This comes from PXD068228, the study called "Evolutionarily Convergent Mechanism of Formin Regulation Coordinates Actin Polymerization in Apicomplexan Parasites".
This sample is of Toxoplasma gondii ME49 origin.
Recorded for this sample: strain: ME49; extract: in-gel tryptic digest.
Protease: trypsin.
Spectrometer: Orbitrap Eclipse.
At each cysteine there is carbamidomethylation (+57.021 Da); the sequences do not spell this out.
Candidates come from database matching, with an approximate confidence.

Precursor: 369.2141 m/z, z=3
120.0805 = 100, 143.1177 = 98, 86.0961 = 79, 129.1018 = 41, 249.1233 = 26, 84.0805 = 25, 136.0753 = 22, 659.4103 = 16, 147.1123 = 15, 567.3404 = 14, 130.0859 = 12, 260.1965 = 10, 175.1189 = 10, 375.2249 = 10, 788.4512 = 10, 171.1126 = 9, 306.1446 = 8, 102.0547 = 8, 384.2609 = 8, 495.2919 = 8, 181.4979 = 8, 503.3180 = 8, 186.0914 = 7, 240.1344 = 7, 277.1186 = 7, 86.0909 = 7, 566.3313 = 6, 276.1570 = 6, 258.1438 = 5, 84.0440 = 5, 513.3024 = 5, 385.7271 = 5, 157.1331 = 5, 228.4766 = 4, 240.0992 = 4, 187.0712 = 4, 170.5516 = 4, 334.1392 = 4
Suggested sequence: GLFEGVKVEK, 0.99
Mods: none
Calculated mass: 1104.6179 Da
Precursor mass error: +2.3 ppm
Observed mass: 1104.620 Da
Residues the ladder does not order: G1-L2, G5-V6
Fragment ions: immonium F at 120.0805, a2 at 143.1177, immonium L/I at 86.0961, y1-H2O at 129.1018, internal FE-CO at 249.1233, immonium K-NH3 at 84.0805, y6 at 659.4103, y1 at 147.1123, y1-NH3 at 130.0859, y3 at 375.2249, y7 at 788.4512, b2 at 171.1126, immonium E at 102.0547, internal GVKV at 384.2609, y4 at 503.3180, internal FE at 277.1186, y2 at 276.1570, y2-H2O at 258.1438, immonium E-H2O at 84.0440, y7-H2O++ at 385.7271, internal EG at 187.0712, internal FEG at 334.1392